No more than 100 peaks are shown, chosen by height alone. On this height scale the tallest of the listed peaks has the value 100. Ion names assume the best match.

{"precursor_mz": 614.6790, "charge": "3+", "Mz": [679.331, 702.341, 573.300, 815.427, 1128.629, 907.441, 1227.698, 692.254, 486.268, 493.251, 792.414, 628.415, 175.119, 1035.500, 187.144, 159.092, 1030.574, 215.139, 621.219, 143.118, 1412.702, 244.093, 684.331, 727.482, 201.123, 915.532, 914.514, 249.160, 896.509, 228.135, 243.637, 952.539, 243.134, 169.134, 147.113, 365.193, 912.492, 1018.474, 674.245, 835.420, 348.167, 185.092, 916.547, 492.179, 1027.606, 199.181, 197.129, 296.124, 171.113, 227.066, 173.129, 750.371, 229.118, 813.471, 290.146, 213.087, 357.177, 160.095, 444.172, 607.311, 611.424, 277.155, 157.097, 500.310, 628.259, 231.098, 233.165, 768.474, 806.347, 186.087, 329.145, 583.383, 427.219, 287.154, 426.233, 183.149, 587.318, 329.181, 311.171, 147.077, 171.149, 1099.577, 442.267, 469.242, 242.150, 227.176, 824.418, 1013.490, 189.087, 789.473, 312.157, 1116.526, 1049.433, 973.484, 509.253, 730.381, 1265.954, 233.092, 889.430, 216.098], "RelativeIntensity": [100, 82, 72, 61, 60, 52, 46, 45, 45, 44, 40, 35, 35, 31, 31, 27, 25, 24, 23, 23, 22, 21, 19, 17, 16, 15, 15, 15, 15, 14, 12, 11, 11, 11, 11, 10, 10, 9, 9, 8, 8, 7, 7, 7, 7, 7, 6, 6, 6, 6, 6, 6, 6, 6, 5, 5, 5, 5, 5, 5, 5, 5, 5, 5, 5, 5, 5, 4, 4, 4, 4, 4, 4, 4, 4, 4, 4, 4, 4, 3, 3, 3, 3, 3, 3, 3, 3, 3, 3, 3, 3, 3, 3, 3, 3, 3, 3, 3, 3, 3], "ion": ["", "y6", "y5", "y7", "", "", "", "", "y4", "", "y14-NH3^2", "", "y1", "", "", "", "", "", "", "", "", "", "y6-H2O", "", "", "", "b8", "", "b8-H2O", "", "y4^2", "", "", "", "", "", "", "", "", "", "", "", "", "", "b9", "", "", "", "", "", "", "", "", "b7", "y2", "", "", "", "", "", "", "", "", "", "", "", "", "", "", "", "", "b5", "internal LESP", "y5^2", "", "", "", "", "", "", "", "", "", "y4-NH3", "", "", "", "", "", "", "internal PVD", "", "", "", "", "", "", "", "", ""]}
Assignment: LKDLLTETLLESPVDR, probability 0.99
Formula: C81H140N20O28; Backbone bonds with an ion: 9 of 15; Taxon: Mus musculus; Observed mass: 1841.015 Da; Order not fixed by the main ion series: L1-L5, T6-E7, P13-V14

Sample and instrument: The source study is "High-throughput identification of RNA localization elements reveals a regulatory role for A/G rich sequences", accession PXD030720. Biological source: Mus musculus. Conditions of this sample: material: RNA pull-down eluate from differentiated neuronal cell lysate; extract: desthiobiotinylated RNA affinity purification. Proteins were subjected to digestion with trypsin. Run on Q Exactive HF. Multiply charged fragments may be listed at their singly charged m/z, since the data were charge-deconvoluted.